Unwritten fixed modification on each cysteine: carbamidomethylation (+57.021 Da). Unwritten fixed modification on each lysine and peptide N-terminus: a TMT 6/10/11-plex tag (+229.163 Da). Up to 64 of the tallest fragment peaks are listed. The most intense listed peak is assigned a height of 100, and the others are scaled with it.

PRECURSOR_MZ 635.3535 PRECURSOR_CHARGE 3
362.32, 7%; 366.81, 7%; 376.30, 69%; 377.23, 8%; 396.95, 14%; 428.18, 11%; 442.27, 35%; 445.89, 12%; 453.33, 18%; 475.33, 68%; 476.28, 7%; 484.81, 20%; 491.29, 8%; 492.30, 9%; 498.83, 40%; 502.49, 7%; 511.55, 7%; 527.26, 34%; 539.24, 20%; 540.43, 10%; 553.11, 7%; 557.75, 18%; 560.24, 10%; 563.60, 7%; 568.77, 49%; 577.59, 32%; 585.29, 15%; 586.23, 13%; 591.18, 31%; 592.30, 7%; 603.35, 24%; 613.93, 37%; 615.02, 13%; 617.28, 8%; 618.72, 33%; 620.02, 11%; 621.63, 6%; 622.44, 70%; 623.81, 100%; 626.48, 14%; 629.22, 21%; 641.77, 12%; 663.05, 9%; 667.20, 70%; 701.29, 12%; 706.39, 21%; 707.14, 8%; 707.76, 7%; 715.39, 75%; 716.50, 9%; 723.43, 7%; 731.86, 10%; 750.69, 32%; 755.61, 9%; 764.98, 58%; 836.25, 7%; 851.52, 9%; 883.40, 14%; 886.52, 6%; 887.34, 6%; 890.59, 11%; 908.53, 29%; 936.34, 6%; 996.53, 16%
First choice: GHELGCIGTQFVK
Posterior probability: 99%
Other contenders: none in contention
PTMs: only the fixed ones; Elemental formula: C79[13C]8H140N20[15N]2O23S; Precursor mass error: -0.3 ppm; Intensity explained: 56%; Cleavages seen: 9 of 12; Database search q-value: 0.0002; Residues whose order the peaks leave open: G1-L4
Ions assigned: 362.32 is b(5)²⁺ | 376.30 is y(1) | 377.23 is y(1) isotope | 442.27 is b(6)²⁺ | 445.89 is y(6)-H2O²⁺ | 475.33 is y(2) | 476.28 is y(2) isotope | 498.83 is b(7)²⁺ | 502.49 is y(7)-H2O²⁺ | 511.55 is y(7)²⁺ | 527.26 is b(8)²⁺ | 568.77 is b(9)-H2O²⁺ | 577.59 is b(9)²⁺ | 591.18 is y(8)²⁺ | 620.02 is y(9)²⁺ | 622.44 is y(3) | 641.77 is b(10)²⁺ | 706.39 is b(11)-H2O²⁺ or b(5)-NH3 | 715.39 is b(11)²⁺ | 723.43 is b(5) | 750.69 is y(4) | 764.98 is b(12)²⁺ | 851.52 is y(5) | 883.40 is b(6) | 890.59 is y(6)-H2O | 908.53 is y(6) | 996.53 is b(7)

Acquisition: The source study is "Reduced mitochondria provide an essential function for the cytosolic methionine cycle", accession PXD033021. The origin of the sample is Paratrimastix pyriformis. The sample: material: cells; tmt channels: differential centrifugation subcellular fractions (LOPIT). The digesting enzyme was trypsin. For these measurements the instrument was Orbitrap Fusion and fragmentation was done by CID. Fragment m/z values are accurate only to about 0.5.